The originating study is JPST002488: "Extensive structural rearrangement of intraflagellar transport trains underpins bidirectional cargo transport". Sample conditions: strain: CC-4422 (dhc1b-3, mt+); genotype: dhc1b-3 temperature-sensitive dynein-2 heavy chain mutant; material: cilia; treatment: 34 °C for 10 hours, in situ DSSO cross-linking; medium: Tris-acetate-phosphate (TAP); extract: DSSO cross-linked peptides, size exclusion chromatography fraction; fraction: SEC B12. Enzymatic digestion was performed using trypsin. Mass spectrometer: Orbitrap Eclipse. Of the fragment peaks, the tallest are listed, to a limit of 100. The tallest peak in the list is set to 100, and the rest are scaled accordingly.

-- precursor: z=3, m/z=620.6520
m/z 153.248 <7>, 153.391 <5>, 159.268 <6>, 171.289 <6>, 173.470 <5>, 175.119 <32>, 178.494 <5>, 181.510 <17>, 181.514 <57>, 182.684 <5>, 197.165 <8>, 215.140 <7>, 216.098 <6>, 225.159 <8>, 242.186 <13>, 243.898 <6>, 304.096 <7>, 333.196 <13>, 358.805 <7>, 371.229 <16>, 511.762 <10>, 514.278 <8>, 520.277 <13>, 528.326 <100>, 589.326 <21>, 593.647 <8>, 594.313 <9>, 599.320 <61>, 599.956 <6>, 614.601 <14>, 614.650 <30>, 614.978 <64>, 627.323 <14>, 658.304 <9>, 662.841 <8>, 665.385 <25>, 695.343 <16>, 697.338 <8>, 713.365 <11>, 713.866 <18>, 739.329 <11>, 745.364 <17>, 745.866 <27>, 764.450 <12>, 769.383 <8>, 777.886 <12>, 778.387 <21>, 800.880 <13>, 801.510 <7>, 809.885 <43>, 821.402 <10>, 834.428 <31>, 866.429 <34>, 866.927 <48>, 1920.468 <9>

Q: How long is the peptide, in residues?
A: Residue count: 15.

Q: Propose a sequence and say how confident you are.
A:
1. KLETAYDQM(ox)VHPQKR (prob. 0.99)

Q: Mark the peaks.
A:
175.119: y1
225.159: b2-NH3
242.186: b2
333.196: y5²⁺
371.229: b3
511.762: y8-NH3²⁺
520.277: y8²⁺
528.326: y4
599.320: precursor-CH4SO³⁺
614.650: precursor-H2O³⁺
614.978: precursor-NH3³⁺
658.304: b11-NH3²⁺
665.385: y5
713.365: y12-CH4SO²⁺
713.866: y12-CH4SO²⁺ iso1
745.364: y12²⁺
745.866: y12²⁺ iso1
764.450: y6
777.886: y13-CH4SO²⁺
778.387: y13-CH4SO²⁺ iso1
800.880: y13-H2O²⁺
809.885: y13²⁺
821.402: b7
834.428: y14-CH4SO²⁺
866.429: y14²⁺
866.927: y14²⁺ iso1